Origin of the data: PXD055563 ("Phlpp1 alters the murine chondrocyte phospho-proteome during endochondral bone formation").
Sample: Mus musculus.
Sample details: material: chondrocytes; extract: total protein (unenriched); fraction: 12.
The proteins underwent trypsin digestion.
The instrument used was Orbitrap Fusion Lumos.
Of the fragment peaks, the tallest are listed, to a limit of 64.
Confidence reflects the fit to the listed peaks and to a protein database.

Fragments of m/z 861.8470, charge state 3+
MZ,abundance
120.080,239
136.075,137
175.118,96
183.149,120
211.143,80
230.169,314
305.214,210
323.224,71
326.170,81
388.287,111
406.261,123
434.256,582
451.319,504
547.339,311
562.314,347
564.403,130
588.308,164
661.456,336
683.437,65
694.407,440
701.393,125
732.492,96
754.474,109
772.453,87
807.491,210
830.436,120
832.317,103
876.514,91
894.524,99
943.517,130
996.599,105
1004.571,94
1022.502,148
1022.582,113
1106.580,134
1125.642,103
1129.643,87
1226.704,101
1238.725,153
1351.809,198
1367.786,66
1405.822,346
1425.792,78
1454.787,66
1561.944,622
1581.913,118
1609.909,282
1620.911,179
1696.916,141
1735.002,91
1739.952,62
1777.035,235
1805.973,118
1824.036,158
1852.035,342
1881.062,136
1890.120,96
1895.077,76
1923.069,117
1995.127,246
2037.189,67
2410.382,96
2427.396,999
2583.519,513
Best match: (tmtpro)-EIFLSQPILLELEAPLK(tmtpro) with a sodium ion in place of a proton (+21.982 Da); the site is not settled
Probability correct: 90%
Measured neutral mass: 2582.519 Da
Ion assignments: 1561.944 y11; 434.256 b1; 2583.519 parent; 451.319 y1; 694.407 b3; 1852.035 b13; 661.456 y3; 547.339 b2; 120.080 imm F; 1777.035 y13; 305.214 whole tag; 807.491 b4; 1351.809 y9; 1824.036 a13; 1238.725 y8; 564.403 y2; 406.261 a1; 183.149 int PI-28; 1923.069 b14; 1022.582 b6; 996.599 y6; 1125.642 y7; 894.524 b5; 732.492 y4; 1890.120 y14; 1004.571 b6-18; 876.514 b5-18; 211.143 int PI; 1895.077 a14; 2037.189 y15